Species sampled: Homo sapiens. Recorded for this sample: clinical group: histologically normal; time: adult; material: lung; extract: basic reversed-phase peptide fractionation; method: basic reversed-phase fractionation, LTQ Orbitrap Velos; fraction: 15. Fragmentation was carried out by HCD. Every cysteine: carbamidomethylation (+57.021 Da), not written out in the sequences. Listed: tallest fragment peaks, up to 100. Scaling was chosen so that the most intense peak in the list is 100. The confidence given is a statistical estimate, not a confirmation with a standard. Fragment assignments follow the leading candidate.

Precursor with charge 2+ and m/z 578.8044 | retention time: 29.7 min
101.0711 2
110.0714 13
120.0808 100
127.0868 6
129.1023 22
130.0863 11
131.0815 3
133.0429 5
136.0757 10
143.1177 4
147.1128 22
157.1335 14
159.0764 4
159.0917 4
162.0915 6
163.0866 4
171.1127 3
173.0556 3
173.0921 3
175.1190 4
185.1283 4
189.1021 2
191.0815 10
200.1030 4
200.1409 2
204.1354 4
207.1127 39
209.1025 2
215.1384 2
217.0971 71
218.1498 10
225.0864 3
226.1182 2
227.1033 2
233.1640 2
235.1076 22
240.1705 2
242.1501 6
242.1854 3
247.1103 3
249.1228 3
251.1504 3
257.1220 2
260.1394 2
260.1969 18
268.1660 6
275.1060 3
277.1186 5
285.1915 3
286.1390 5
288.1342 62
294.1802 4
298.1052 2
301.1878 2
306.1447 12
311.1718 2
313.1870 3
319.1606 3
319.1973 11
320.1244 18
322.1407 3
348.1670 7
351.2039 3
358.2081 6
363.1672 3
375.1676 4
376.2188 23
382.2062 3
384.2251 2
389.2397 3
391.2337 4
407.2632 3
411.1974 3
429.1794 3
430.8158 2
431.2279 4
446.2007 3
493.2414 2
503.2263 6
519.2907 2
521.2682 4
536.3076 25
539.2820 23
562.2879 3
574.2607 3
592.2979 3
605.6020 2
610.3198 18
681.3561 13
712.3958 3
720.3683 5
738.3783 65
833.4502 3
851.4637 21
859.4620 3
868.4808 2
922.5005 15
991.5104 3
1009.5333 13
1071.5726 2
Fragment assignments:
120.0808	immonium F
217.0971	b2-H2O+
738.3783	y8+
288.1342	b3-H2O+
207.1127	a2+
539.2820	y5+
376.2188	y4+
147.1128	y1+
129.1023	y1-H2O+
235.1076	b2+
851.4637	y9+
610.3198	y6+
922.5005	y10+
157.1335	int. AL-CO
681.3561	y7+
1009.5333	y11+
306.1447	b3+
319.1973	y3+
130.0863	y1-NH3+
136.0757	immonium Y
218.1498	y2+
242.1501	int. ALG
358.2081	y4-H2O+
720.3683	y8-H2O+
200.1030	int. GAA
143.1177	int. LG-CO
521.2682	y5-H2O+
185.1283	int. AL
159.0764	int. SA
833.4502	y9-H2O+
131.0815	int. SA-CO
363.1672	int. GAAY
313.1870	int. ALGA
173.0921	int. TA
171.1127	int. LG
322.1407	int. YGT
301.1878	y3-H2O+
200.1409	y2-H2O+
Match: FSALGAAYGTAK (prob. 99%)
Modifications: none
Calculated mass: 1155.5924 Da
Intensity explained: 71%
Backbone bonds with an ion: 11 of 11
Taxon: Homo sapiens
Order not shown by the fragments: none